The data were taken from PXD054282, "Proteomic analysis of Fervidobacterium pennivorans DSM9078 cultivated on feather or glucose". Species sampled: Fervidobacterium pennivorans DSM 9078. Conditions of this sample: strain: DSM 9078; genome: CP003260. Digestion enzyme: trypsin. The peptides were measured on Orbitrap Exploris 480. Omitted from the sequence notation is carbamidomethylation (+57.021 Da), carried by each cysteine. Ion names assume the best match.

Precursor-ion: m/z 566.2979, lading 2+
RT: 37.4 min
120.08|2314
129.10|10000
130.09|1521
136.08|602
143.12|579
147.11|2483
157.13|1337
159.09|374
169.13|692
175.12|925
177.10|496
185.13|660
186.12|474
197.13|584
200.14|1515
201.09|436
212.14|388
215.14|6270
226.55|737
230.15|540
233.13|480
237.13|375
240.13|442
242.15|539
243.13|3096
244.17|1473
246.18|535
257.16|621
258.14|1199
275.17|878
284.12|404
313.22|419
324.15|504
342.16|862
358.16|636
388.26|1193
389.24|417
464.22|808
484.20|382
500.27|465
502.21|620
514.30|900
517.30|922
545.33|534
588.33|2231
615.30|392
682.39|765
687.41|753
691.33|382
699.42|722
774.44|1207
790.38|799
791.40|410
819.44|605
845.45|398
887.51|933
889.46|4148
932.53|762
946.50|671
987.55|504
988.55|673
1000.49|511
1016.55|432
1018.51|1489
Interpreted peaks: 147.11: y_1, 275.17: y_2, 388.26: y_3, 517.30: y_4, 588.33: y_5, 687.41: y_6, 774.44: y_7, 889.46: y_8, 1018.51: y_9, 243.13: b_2, 358.16: b_3, 615.30: b_6, 129.10: y_1-H2O, 130.09: y_1-NH3, 257.16: y_2-H2O, 258.14: y_2-NH3, 500.27: y_4-NH3, 1000.49: y_9-H2O, 215.14: a_2, 201.09: AE internal, 242.15: LQ internal
ID: LEDSVAELQK (secure, 99%)
Mods: none; Precursor mass error: -0.6 ppm; Share of listed intensity explained: 58%; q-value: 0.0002; Protein's organism: Fervidobacterium pennivorans